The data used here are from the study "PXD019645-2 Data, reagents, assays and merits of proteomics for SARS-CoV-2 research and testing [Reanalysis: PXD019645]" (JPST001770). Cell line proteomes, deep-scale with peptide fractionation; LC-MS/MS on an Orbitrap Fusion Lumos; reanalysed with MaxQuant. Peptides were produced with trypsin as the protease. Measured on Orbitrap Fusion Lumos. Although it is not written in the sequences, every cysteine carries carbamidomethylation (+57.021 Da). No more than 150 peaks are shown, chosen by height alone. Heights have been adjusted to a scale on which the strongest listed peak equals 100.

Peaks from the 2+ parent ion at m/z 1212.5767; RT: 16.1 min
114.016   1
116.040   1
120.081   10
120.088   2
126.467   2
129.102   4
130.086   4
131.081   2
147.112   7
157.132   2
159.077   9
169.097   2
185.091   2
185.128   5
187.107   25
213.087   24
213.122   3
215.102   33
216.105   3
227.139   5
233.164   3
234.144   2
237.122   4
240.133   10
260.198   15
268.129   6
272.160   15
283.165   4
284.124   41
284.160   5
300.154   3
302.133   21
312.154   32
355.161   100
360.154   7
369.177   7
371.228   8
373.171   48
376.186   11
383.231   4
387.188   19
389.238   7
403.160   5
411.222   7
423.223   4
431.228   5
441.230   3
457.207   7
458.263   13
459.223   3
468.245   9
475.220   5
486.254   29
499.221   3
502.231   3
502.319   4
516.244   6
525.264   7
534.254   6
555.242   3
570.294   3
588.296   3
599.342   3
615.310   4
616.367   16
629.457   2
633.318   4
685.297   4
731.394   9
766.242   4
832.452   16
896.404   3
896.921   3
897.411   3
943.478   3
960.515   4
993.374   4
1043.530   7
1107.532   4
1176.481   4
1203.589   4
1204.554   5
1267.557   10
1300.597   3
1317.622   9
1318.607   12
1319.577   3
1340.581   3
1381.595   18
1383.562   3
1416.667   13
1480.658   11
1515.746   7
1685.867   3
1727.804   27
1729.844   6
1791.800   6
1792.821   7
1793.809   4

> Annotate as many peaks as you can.
mz,ion
147.11,y1 +K
260.20,y2 +L
389.24,y3 +E
502.32,y4 +L
616.37,y5 +N
731.39,y6 +D
832.45,y7 +T
960.52,y8 +Q
1107.53,y9 +M[+15.9949]
1267.56,y10 +C
1381.60,y11 +N
1480.66,y12 +V
1791.80,y15 +PDV
896.40,y15²⁺
215.10,b2 +DV
302.13,b3 +S
373.17,b4 +A
486.25,b5 +L
633.32,b6 +F
1043.53,b10
1317.62,b12 +NC
129.10,y1-H2O
130.09,y1-NH3
371.23,y3-H2O
599.34,y5-NH3
943.48,y8-NH3
1416.67,y12-CH4SO
1515.75,y13-CH4SO
284.12,b3-H2O
355.16,b4-H2O
468.25,b5-H2O
615.31,b6-H2O
1300.60,b12-NH3
187.11,a2
458.26,a5
1203.59,prec-H2O²⁺
131.08,SA-CO internal
157.13,AL-CO internal
159.08,SA internal
185.09,PD-CO internal
185.13,AL internal
213.09,PD internal
272.16,SAL internal
312.15,PDV internal
360.15,FPD internal
411.22,PDVV internal
459.22,FPDV internal
525.26,PDVVN internal
685.30,PDVVNC internal
120.08,immonium F
216.11,b2+i

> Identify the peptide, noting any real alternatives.
  DVSALFPDVVNCM[+15.9949]QTDNLELK, 99%